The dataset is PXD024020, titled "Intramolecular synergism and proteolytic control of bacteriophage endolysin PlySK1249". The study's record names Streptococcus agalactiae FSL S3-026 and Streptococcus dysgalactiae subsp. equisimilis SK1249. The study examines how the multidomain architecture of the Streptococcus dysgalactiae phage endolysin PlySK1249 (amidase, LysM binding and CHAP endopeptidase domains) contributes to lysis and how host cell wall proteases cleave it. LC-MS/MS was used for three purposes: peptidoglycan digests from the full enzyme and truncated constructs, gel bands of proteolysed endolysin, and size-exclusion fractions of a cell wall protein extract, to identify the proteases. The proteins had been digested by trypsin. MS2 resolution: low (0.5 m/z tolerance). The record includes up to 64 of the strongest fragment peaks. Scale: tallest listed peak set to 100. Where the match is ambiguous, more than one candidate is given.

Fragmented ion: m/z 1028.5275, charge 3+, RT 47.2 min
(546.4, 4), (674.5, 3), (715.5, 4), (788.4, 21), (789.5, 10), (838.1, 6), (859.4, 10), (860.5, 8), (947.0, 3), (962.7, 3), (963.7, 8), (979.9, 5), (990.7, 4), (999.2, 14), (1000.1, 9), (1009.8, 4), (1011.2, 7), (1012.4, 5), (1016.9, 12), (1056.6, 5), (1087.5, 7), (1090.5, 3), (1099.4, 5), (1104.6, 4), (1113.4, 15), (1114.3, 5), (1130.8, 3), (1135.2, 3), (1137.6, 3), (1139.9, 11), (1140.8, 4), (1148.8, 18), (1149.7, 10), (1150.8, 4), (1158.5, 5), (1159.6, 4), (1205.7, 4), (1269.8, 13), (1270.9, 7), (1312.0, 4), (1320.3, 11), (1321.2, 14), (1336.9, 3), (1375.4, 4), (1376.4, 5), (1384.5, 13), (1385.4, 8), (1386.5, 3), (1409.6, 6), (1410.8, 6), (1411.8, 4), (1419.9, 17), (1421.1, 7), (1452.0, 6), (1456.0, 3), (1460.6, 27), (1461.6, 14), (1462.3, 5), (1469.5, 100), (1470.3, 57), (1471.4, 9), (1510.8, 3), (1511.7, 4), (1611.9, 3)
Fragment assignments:
y5	546.4
y6 +Q	674.5
y7 +N	788.4
y8 +A	859.4
y10 +DL	1087.5
y11 +A	1158.5
y16^2+	838.1
y26^2+	1336.9
b8	715.5
b15	1409.6
b16 +T	1510.8
b17 +T	1611.9
b20^2+ +DAQ	963.7
b21^2+ +A	999.2
b22^2+ +D	1056.6
b23^2+ +L	1113.4
b24^2+ +A	1148.8
b25^2+ +N	1205.7
b26^2+ +Q	1269.8
b27^2+ +T	1320.3
b28^2+ +Q	1384.5
b29^2+ +A	1419.9
b30^2+ +V	1469.5
b24-18^2+ or b24-17^2+	1139.9
b30-18^2+ or b30-17^2+	1460.6
y7 M+1	789.5
y11 M+1	1159.6
b15 M+1	1410.8
Best candidate: AAVAVTTTTAVNHATTTDAQADLANQTQAVK [confident, 99%]
PTMs: none
Elemental formula: C128H215N39O49
Calculated monoisotopic mass: 3082.5531 Da
Intensity explained: 58%
Cleavages seen: 16 of 30
Protein match: Cell wall surface anchor family protein (pac, A0AB74H3P4)
Protein positions: 74-104
Measured neutral mass: 3082.561 Da
Order taken from the database: A1-V5, T9-T15, D18-Q20